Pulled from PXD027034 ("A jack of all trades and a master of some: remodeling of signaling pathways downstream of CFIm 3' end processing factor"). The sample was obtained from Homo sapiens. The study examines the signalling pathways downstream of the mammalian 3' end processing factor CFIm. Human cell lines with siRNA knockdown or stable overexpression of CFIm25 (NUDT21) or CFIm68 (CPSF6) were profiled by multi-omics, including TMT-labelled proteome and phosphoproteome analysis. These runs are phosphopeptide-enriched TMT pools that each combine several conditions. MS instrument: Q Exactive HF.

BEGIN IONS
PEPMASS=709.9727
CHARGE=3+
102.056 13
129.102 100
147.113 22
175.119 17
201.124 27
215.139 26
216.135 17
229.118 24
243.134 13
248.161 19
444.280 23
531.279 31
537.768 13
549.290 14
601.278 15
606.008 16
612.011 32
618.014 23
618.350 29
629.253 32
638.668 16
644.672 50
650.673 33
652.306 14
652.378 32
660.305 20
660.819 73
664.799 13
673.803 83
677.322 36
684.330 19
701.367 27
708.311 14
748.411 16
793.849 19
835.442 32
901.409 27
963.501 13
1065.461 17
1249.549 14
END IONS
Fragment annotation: none made
Proposed sequence: unidentified